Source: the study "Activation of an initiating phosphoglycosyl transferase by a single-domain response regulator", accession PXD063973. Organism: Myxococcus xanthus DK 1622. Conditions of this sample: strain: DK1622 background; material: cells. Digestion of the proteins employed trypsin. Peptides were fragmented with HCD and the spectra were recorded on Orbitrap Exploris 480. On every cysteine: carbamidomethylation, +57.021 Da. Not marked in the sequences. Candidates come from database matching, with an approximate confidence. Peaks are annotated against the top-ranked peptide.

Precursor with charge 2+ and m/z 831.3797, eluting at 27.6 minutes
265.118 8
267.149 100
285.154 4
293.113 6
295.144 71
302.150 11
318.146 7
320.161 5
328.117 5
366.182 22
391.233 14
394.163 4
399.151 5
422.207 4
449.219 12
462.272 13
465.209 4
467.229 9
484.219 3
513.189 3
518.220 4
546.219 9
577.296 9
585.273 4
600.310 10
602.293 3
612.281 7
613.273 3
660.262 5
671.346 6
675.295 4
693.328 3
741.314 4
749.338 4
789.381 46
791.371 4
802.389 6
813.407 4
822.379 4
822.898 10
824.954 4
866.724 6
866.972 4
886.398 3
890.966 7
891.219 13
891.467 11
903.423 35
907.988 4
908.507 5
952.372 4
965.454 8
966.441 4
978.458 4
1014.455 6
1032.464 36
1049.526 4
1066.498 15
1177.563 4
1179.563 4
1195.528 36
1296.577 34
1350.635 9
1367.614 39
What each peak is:
| m/z | ion |
|---|---|
| 391.233 | y3 |
| 462.272 | y4 |
| 577.296 | y5 |
| 789.381 | y7 |
| 903.423 | y8 |
| 1032.464 | y9 |
| 1195.528 | y10 |
| 1296.577 | y11 |
| 1367.614 | y12 |
| 295.144 | b2 |
| 366.182 | b3 |
| 467.229 | b4 |
| 675.295 | y6-NH3 |
| 886.398 | y8-NH3 |
| 1014.455 | y9-H2O |
| 749.338 | y13-NH3(2+) |
| 449.219 | b4-H2O |
| 612.281 | b5-H2O |
| 267.149 | a2 |
| 822.379 | precursor-H2O(2+) |
| 265.118 | int. TY |
| 293.113 | int. YE |
| 302.150 | int. FAT-H2O |
| 320.161 | int. FAT |
| 328.117 | int. PDD |
| 394.163 | int. TYE |
| 399.151 | int. PDDA |
| 546.219 | int. PDDAF |
Ranked matches:
- FFATYENPDDAFPK [99%]
Mods: none | Share of listed intensity explained: 73% | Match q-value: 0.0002 | Protein: Patatin-like phospholipase family protein (MXAN_4295, Q1D4F3) | Position in protein: 60-73 | Termini: one end was not made by the enzyme | Residues the ladder does not order: P8-D9, F12-K14